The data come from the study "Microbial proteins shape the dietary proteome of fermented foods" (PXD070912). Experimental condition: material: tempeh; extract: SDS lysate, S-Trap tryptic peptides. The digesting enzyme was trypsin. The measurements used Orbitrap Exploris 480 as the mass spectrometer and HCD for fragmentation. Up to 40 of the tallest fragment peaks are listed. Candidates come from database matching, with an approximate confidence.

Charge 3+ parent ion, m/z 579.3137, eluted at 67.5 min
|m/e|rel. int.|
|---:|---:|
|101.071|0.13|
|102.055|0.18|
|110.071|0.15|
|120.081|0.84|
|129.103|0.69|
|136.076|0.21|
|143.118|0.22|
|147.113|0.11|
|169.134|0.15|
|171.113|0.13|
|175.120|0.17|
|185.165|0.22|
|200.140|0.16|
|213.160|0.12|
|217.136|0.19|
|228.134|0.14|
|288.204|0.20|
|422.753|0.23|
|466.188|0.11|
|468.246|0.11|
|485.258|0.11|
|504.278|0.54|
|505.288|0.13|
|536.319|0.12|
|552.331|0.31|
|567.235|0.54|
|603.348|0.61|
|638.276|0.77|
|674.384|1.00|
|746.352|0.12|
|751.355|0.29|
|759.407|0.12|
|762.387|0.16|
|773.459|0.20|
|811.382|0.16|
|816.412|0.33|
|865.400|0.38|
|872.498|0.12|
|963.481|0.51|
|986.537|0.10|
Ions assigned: 175.120 (y1) | 288.204 (y2) | 504.278 (y4) | 603.348 (y5) | 674.384 (y6) | 773.459 (y7) | 762.387 (y14^2+) | 213.160 (b2) | 816.412 (b8) | 963.481 (b9) | 185.165 (a2) | 143.118 (int VA-28) | 171.113 (int VA) | 102.055 (Imm-E) | 120.081 (Imm-F)
Peptide: VLDKDSTGFVAVSELR - 99%
Mods: none
Chemical formula: C76H126N20O26
Theoretical neutral mass: 1734.9152 Da
Precursor mass error: +2.3 ppm
Backbone bonds with an ion: 8 of 15
Observed mass: 1734.919 Da
Order not fixed by the main ion series: V1-L2, D3-G8, S13-E14
Apparently also in the isolation window: KMEKELINLATMC[+57.0215]R [z=3] - 466.188 (y3) | 638.276 (y5) | 759.407 (b6) | 865.400 (y7) | 872.498 (b7) | 986.537 (b8)